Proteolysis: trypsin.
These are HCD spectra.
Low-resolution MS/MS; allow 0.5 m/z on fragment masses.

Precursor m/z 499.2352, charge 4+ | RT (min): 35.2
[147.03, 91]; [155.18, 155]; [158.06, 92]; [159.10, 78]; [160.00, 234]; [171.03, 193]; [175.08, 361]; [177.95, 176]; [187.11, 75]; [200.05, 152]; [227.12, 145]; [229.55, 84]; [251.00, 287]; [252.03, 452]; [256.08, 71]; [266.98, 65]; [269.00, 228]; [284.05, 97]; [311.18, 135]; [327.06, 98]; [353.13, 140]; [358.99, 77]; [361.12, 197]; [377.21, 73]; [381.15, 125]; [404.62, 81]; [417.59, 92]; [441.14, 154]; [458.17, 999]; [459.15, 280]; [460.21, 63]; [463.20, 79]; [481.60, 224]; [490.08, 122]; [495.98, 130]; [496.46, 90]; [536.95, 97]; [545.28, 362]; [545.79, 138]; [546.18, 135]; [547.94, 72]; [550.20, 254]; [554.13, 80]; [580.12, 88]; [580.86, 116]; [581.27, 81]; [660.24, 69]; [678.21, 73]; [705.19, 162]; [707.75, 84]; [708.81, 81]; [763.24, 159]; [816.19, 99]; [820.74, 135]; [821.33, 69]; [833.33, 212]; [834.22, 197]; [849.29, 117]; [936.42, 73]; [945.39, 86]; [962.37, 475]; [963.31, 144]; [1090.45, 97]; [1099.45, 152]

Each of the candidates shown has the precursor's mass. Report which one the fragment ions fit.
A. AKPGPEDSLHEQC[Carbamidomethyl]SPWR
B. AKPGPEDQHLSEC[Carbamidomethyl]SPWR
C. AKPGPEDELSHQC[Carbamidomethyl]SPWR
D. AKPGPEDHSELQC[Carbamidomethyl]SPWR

The answer is A, AKPGPEDSLHEQC[Carbamidomethyl]SPWR.

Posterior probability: 0.99
Peak labels:
* 158.06 = y1-NH3
* 175.08 = y1
* 200.05 = b2
* 229.55 = y3++
* 353.13 = y5++
* 361.12 = y2
* 441.14 = y3-NH3
* 458.17 = y3
* 459.15 = y3 M+1
* 545.28 = y4
* 550.20 = y8++
* 580.12 = b6
* 678.21 = b7-NH3
* 705.19 = y5
* 707.75 = y11++
* 820.74 = y13++
* 833.33 = y6
* 849.29 = y14++
* 945.39 = y7-NH3
* 962.37 = y7
* 963.31 = y7 M+1
* 1099.45 = y8